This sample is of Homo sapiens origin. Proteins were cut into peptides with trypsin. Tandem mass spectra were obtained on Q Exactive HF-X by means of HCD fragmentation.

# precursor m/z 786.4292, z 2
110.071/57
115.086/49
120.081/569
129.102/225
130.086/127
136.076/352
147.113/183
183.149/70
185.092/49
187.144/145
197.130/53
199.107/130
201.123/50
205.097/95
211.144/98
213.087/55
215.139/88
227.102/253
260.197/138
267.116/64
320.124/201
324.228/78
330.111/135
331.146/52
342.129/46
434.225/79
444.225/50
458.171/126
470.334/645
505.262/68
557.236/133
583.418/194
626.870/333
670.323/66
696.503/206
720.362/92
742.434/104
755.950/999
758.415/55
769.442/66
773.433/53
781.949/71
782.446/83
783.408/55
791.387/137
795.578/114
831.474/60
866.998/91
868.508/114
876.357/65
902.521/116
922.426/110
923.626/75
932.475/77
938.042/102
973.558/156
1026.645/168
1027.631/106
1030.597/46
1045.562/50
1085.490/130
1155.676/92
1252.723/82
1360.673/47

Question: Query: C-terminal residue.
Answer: Residue: lysine (K).

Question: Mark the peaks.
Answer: 147.113: y1 +K; 260.197: y2 +L; 470.334: y4 +PL; 583.418: y5 +L; 696.503: y6 +I; 923.626: y8 +QV; 1026.645: y9 +C; 1155.676: y10 +E; 1252.723: y11 +P; 626.870: y11^2; 205.097: b2 +FG; 320.124: b3 +D; 876.357: b8; 129.102: y1-H2O; 130.086: y1-NH3; 1085.490: b10-NH3; 324.228: ILP internal; 330.111: PEC internal; 331.146: CQV internal; 342.129: DPE internal; 444.225: CQVI internal; 458.171: PECQ internal; 557.236: PECQV internal; 670.323: PECQVI internal; 120.081: immonium F

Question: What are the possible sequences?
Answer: FGDPECQVILPLLK (prob. 0.99)

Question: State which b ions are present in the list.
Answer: b2, b3 and b8.

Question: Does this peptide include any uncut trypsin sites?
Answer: None were missed.

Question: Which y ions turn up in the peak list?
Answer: y1, y2, y4, y5, y6, y8, y9, y10 and y11.